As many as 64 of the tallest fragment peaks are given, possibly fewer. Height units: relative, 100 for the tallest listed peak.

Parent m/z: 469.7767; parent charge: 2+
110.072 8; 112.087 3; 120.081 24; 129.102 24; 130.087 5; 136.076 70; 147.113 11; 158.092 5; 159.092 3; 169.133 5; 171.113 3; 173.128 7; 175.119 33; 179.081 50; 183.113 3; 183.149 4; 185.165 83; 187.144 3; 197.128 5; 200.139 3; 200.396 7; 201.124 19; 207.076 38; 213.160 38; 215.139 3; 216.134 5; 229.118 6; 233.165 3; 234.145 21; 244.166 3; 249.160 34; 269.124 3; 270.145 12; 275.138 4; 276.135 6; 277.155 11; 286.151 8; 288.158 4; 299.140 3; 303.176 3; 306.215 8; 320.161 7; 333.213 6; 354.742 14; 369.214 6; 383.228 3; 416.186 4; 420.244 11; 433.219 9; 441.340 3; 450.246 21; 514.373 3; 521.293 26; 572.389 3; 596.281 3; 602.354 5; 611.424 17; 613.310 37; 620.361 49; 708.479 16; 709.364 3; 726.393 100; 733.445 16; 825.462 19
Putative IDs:
1. IVLYFQR | high
Mods: none; Chemical formula: C46H71N11O10; Theoretical neutral mass: 937.5385 Da; Explained intensity: 53%; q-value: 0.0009; Protein: Uncharacterized protein (GEV33_014425, A0A8J6H507); Neutral mass: 937.539 Da
Peak identities: 112.087 is imm. R-NH3 | 120.081 is imm. F | 136.076 is imm. Y | 158.092 is y_1-NH3 | 175.119 is y_1 | 185.165 is a_2 | 213.160 is b_2 | 249.160 is int(LY-CO) | 276.135 is int(FQ) | 277.155 is int(LY) | 286.151 is y_2-NH3 | 303.176 is y_2 | 433.219 is y_3-NH3 | 450.246 is y_3 | 596.281 is y_4-NH3 | 613.310 is y_4 | 709.364 is y_5-NH3 | 726.393 is y_5 | 825.462 is y_6

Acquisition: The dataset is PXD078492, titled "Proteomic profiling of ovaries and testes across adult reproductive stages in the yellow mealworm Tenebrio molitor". Sample organism: Tenebrio molitor. The sample: material: ovary; time: 1 days post-eclosion. Digestion: trypsin. Tandem mass spectra were obtained on Q Exactive HF by means of HCD fragmentation.